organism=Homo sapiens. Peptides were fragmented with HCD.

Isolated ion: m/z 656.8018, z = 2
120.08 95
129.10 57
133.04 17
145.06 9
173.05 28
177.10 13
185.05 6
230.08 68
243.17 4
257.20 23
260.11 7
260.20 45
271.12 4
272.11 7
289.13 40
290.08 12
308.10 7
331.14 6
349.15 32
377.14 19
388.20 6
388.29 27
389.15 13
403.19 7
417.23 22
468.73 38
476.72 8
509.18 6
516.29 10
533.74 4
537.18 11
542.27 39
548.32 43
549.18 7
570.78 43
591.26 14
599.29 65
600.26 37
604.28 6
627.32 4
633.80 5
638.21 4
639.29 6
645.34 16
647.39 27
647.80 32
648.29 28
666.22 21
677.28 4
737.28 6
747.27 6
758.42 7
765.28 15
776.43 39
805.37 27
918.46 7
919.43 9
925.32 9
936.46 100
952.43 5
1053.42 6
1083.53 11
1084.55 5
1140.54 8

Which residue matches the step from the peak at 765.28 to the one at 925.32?
Gap: 160.04 | Match: cysteine (C) with carbamidomethylation | Residue mass: 160.03

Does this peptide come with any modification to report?
Yes, the peptide bears carbamidomethylation on C5 and carbamidomethylation on C8.

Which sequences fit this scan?
DGGFC[+57.0215]EVC[+57.0215]KKL
Match confidence: 0.99

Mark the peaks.
mz,ion
936.46,y(7)
120.08,Imm-F
230.08,b(3)
599.29,y(10)^2+
260.20,y(2)
548.32,y(4)
570.78,y(9)^2+
289.13,C[+57.0215]K internal
776.43,y(6)
542.27,y(8)^2+
468.73,y(7)^2+
349.15,a(4)
647.80,p-H2O^2+
173.05,b(2)
648.29,p-NH3^2+
388.29,y(3)
647.39,y(5)
257.20,KK internal
417.23,C[+57.0215]KK internal
666.22,b(6)
377.14,b(4)
133.04,Imm-C(cam)
765.28,b(7)
591.26,b(10)^2+
389.15,C[+57.0215]EV internal
290.08,C[+57.0215]E internal
1083.53,y(8)
537.18,b(5)
516.29,VC[+57.0215]KK internal
919.43,y(7)-NH3
925.32,b(8)
145.06,a(2)
1140.54,y(9)
549.18,C[+57.0215]EVC[+57.0215] internal
308.10,FC[+57.0215] internal
260.11,VC[+57.0215] internal
758.42,y(6)-H2O
1053.42,b(9)
747.27,b(7)-H2O
388.20,VC[+57.0215]K internal
509.18,a(5)
243.17,y(2)-NH3

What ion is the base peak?
The ion y(7) accounts for m/z 936.46: the last 7 residues (CEVCKKL), charge 1+.